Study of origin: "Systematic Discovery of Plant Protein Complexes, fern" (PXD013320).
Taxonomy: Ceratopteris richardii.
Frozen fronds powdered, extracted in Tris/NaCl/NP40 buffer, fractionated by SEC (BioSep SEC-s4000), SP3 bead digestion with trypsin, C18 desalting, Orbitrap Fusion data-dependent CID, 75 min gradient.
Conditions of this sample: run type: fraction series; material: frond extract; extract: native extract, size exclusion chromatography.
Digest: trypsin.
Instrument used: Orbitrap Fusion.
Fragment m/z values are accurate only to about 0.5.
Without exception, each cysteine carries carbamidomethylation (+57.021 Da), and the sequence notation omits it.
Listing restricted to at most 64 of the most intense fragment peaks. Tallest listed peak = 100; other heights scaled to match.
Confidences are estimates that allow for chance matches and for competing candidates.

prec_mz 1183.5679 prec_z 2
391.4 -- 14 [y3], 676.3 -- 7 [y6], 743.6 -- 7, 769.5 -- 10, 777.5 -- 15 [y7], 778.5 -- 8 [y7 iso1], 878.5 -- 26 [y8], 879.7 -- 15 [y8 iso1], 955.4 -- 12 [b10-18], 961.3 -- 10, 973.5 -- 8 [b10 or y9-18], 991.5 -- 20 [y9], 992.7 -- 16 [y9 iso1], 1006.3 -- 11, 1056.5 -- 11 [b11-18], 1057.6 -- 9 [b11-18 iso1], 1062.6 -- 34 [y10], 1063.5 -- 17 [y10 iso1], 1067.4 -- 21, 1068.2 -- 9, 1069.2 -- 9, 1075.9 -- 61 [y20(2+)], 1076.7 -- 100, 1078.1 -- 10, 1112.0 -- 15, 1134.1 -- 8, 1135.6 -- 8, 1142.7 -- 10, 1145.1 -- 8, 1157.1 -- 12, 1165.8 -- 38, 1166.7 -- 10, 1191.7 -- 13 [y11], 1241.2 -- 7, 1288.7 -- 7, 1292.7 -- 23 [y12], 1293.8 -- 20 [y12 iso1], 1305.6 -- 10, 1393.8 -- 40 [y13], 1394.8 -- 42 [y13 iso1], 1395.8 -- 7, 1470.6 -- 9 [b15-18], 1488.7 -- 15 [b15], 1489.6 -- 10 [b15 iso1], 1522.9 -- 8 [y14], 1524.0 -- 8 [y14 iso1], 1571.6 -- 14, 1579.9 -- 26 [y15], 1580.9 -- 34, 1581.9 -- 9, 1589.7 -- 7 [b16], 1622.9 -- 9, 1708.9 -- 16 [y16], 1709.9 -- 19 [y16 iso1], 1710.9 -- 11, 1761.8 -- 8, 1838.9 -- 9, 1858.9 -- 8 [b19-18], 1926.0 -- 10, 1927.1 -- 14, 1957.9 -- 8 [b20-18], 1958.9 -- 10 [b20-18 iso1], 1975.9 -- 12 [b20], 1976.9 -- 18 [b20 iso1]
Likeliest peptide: GSAPESEEGETTEALTTSVVFPK, probability 99%
Molecular formula: C101H160N24O41
Intensity explained: 57%
Cleavages seen: 13 of 22
Protein: Heat shock 70 kDa protein 14 (KP509_02G028700, A0A8T2V7T7)
Protein positions: 405-427
Organism: Ceratopteris richardii
Neutral mass: 2365.121 Da